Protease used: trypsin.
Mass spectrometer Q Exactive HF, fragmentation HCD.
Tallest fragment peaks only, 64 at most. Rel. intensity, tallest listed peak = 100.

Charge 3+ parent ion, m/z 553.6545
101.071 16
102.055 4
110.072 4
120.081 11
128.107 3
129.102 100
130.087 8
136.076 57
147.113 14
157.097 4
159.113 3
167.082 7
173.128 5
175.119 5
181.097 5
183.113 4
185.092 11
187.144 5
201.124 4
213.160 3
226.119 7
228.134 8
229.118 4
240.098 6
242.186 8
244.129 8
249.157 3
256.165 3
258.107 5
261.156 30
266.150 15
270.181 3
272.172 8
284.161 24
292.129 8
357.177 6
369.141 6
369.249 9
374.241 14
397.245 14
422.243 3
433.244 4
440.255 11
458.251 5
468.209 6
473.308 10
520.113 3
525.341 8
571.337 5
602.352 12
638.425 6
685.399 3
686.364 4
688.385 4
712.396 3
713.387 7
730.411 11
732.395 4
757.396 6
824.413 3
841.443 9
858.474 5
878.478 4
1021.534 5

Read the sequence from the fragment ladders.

A precursor at m/z 553.6545 with charge 3+ means a neutral mass of 1657.942 Da.

y series from the C-terminal end, starting value H2O + H+ (19.018):
y1 147.113: +128.095 = K
y2 261.156: +114.043 = N
y3 374.241: +113.085 = L/I
y4 473.308: +99.067 = V
y5 602.352: +129.044 = E
y6 730.411: +128.059 = Q
y7 858.474: +128.063 = Q
y8 1021.534: +163.060 = Y
MH+ exceeds the last y ion by 637.41, corresponding to an unresolved gap

Start at 1.007 (a proton) and follow the b series from the N-terminus:
b2 242.186: +241.179 = a gap (could be K + L/I, in either order)
b? 525.341: +283.155 = an unresolved gap
b? 638.425: +113.084 = L/I

Combined: [241.179 Da][283.155 Da]LYQQEVLNK. These steps give only the mass of each gap. Each L may be isoleucine.

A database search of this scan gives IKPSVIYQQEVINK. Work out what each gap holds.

Gap 241.179 -> IK (241.179)
Gap 283.155 -> PSV (283.153)
The whole peptide comes to 1657.940 Da, against 1657.942 measured.

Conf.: 99%
Assignments: imm. Q = 101.071 | imm. E = 102.055 | y1-H2O = 129.102 | y1-NH3 = 130.087 | imm. Y = 136.076 | y1 = 147.113 | b2 = 242.186 | y2-NH3 = 244.129 | y2 = 261.156 | internal PSV-H2O = 266.150 | internal PSV = 284.161 | internal QEV = 357.177 | y3 = 374.241 | internal PSVI = 397.245 | y4 = 473.308 | b5 = 525.341 | y5 = 602.352 | b6 = 638.425 | y6-H2O = 712.396 | y6-NH3 = 713.387 | y6 = 730.411 | y7-NH3 = 841.443 | y7 = 858.474 | y8 = 1021.534